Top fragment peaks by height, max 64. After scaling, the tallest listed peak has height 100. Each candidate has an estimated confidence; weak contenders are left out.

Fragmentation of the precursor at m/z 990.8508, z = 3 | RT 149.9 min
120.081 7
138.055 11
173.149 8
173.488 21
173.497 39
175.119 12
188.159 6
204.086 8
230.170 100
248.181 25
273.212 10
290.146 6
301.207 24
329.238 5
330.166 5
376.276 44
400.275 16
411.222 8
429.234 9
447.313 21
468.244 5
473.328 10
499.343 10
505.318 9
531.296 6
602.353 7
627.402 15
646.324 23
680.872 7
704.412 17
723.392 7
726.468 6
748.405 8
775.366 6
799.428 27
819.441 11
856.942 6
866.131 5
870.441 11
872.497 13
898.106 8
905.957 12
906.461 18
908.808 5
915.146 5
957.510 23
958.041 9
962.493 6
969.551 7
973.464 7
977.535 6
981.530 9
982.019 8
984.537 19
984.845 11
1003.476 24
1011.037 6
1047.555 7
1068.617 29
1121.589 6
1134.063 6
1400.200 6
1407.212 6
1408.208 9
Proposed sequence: [TMT6plex]-ATEDELDK[TMT6plex]YSEALK[Succinyl]DAQEK[TMT6plex] [0.90]
Formula: C120[13C]12H211N26[15N]3O47 | Precursor mass error: -0.7 ppm | Explained intensity: 45% | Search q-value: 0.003 | Stretches of unproven order: T2-E3, L6-D7, Y9-E11, A16-Q17
Interpreted peaks: {"230.170": "cleaved tag", "273.212": "a1", "301.207": "b1", "376.276": "y1", "505.318": "y2", "531.296": "b3", "646.324": "b4", "680.872": "b8(2+)", "704.412": "y4", "723.392": "DK[TMT6plex]YS internal", "775.366": "b5", "819.441": "y5", "870.441": "b11(2+)", "905.957": "b12(2+)", "906.461": "b12(2+) iso1", "962.493": "b13(2+)", "984.537": "y12(2+)", "984.845": "precursor-H2O(3+)", "1003.476": "b7", "1047.555": "y6", "1134.063": "b15(2+)"}

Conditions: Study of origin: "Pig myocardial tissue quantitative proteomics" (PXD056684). The sample was obtained from Sus scrofa domesticus. Sample details: strain: Large White; material: myocardial tissue. Digestion was done with trypsin. Spectra from Orbitrap Fusion, fragmentation method HCD.